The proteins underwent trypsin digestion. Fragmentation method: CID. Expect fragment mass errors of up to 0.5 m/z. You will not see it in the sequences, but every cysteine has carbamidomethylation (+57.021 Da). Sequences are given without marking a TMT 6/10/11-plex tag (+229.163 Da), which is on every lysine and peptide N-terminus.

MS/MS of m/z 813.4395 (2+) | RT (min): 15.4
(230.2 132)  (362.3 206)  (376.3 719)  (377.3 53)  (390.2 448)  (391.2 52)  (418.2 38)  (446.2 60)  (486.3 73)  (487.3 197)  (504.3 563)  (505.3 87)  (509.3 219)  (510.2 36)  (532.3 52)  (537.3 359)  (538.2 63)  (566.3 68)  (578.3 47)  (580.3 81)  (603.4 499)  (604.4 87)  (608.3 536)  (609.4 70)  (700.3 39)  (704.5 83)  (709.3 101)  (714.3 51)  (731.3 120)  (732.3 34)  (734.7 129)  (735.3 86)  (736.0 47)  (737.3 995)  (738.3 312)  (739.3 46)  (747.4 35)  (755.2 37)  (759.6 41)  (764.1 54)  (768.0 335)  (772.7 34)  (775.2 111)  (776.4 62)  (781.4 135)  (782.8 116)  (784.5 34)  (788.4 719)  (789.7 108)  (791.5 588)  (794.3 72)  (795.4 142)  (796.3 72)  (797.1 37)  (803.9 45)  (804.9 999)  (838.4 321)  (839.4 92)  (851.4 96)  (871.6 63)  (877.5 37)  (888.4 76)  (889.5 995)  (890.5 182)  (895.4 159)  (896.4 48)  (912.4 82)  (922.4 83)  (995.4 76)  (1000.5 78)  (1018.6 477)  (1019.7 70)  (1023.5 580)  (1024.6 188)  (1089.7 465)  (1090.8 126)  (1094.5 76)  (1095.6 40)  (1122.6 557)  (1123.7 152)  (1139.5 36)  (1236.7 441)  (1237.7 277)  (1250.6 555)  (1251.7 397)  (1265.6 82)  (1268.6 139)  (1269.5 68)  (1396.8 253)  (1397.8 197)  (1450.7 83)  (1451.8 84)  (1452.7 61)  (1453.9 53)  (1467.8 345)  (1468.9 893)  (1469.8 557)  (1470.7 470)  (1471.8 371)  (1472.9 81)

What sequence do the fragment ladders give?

Precursor m/z 813.4395 at 2+ works out to 1624.864 Da neutral mass.

With water plus a proton (19.018) as the starting point, the y ladder from the C-terminus reads:
y1 376.3: +357.3 = K(+229.16)
y2 504.3: +128.0 = Q
y3 603.4: +99.1 = V
y4 731.3: +127.9 = Q
y5 788.4: +57.1 = G
y6 889.5: +101.1 = T
y7 1018.6: +129.1 = E
y8 1089.7: +71.1 = A
y9 1236.7: +147.0 = F
What remains between the final y ion and the whole peptide (MH+)? 389.2 = C(+57.02) with the terminal +229.16

Take a proton (1.007) as the start and read the b series from the N-terminus:
b1 390.2: +389.2 = C(+57.02) with the terminal +229.16
b2 537.3: +147.1 = F
b3 608.3: +71.0 = A
b4 737.3: +129.0 = E
b5 838.4: +101.1 = T
b6 895.4: +57.0 = G
b7 1023.5: +128.1 = Q
b8 1122.6: +99.1 = V
b9 1250.6: +128.0 = Q
Gap between the last b ion and the whole peptide (MH+, less water): 357.3 = K(+229.16)

The peptide in the match is CFAETGQVQK, at 1624.865 Da by calculation.

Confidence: 99%
Interpreted peaks: 889.5 = y6; 737.3 = b4; 376.3 = y1; 788.4 = y5; 1023.5 = b7; 504.3 = y2; 1122.6 = b8; 1250.6 = b9; 608.3 = b3; 603.4 = y3; 1018.6 = y7; 1089.7 = y8; 390.2 = b1; 1236.7 = y9; 1251.7 = b9 isotope; 537.3 = b2; 838.4 = b5; 738.3 = b4 isotope; 1237.7 = y9 isotope; 509.3 = a2; 362.3 = a1; 487.3 = y2-NH3; 1024.6 = b7 isotope; 890.5 = y6 isotope; 895.4 = b6; 1123.7 = b8 isotope; 1090.8 = y8 isotope; 731.3 = y4; 709.3 = a4; 839.4 = b5 isotope; 604.4 = y3 isotope; 505.3 = y2 isotope; 580.3 = a3; 1094.5 = a8; 486.3 = y2-H2O; 1019.7 = y7 isotope; 609.4 = b3 isotope; 538.2 = b2 isotope; 871.6 = y6-H2O; 377.3 = y1 isotope; 391.2 = b1 isotope; 896.4 = b6 isotope; 877.5 = b6-H2O; 732.3 = y4 isotope